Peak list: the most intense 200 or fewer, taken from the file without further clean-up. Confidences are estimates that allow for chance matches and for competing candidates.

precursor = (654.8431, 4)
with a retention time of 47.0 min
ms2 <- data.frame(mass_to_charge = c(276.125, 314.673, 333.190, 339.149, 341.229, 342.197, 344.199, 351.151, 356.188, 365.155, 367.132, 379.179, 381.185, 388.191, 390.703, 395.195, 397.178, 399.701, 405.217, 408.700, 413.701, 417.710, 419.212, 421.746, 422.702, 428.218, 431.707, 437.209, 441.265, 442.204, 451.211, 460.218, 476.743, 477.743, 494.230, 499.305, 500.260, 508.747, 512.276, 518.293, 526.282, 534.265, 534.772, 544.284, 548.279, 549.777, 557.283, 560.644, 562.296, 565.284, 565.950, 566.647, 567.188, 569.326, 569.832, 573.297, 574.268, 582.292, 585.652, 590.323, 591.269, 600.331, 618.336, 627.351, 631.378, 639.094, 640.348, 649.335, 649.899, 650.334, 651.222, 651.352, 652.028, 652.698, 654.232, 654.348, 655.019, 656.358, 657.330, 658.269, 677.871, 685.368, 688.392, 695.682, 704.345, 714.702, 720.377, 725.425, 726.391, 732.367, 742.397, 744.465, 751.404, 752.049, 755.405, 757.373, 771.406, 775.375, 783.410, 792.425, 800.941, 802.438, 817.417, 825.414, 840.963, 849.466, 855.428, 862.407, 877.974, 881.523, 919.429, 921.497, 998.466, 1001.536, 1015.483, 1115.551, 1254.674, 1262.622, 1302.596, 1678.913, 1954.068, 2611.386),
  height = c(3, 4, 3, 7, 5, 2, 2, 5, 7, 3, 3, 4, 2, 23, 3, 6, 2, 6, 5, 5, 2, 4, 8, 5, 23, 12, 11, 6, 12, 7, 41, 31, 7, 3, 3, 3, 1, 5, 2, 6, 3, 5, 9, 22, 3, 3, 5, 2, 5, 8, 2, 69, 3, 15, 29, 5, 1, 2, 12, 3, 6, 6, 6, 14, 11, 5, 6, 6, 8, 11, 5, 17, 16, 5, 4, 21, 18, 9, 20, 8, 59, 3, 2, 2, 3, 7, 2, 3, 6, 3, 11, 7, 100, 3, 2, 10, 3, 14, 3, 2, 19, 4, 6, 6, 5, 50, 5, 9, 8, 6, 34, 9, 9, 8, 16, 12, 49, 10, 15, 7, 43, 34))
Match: ALRTGEM(+15.99)SGPVFTDSGIHIILRTE - 0.99
Mods: oxidation on M7
Monoisotopic mass: 2615.3377 Da
Error: +2.1 ppm
Share of listed intensity explained: 53%
Bonds covered: 15 of 23
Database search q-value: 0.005
Organism: Camelus dromedarius
Neutral mass: 2615.343 Da
Residues the ladder does not order: A1-R3, T4-G5, S15-I17, L21-E24
Annotated peaks:
518.293  y4
631.378  y5
744.465  y6
881.523  y7
441.265  y7++
569.832  y10++
627.351  y11++
677.871  y12++
751.404  y13++
800.941  y14++
849.466  y15++
566.647  y15+++
877.974  y16++
585.652  y16+++
921.497  y17++
341.229  b3
499.305  b5
314.673  b6++
775.375  b7
388.191  b7++
862.407  b8
431.707  b8++
919.429  b9
460.218  b9++
508.747  b10++
1115.551  b11
1262.622  b12
618.336  y11-H2O++
742.397  y13-H2O++
792.425  y14-NH3++
840.963  y15-NH3++
757.373  b7-H2O
422.702  b8-H2O++
855.428  b9-CH4SO
451.211  b9-H2O++
998.466  b10-H2O
650.334  prec-H2O++++
344.199  PVF internal

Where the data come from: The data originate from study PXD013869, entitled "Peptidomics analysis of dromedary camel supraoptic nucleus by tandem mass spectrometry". Taxonomy: Camelus dromedarius. Conditions of this sample: run type: fraction series; material: supraoptic nucleus; setting: summer; extract: aqueous 2,5-dihydroxybenzoic acid extract, C18 HPLC fraction. No protease was added before measurement. What were the spectra measured on? impact HD.